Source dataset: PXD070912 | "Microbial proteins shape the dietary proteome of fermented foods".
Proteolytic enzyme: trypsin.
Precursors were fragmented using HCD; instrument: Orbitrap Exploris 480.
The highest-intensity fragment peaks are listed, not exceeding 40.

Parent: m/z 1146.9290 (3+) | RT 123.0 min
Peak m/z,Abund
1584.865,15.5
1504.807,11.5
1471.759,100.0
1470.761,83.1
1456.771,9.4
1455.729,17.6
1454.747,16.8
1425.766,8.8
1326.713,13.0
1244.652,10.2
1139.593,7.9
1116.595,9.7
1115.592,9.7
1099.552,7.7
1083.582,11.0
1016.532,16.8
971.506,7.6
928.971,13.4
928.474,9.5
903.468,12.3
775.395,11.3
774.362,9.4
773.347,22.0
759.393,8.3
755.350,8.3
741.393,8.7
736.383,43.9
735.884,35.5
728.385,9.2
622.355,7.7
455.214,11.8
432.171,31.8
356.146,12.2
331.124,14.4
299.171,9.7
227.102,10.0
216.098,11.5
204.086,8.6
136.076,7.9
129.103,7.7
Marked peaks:
m/z 622.355: y5
m/z 903.468: y7 +QH[+15.9949]
m/z 1244.652: y10 +EVI
m/z 1470.761: y12 +PE
m/z 735.884: y12^2+
m/z 216.098: b2 +TN
m/z 331.124: b3 +D
m/z 432.171: b4 +T
m/z 773.347: b7 +PMI
m/z 129.103: y1-H2O
m/z 299.171: int. LNA
m/z 356.146: int. PEE
m/z 455.214: int. PEEV
m/z 736.383: y12^2+ isotope
m/z 1471.759: y12 isotope
Likeliest peptide: TNDTPMIGTLAGANSLLNALPEEVIQH[+15.9949]TFNLK, 0.40
Neutral mass: 3437.765 Da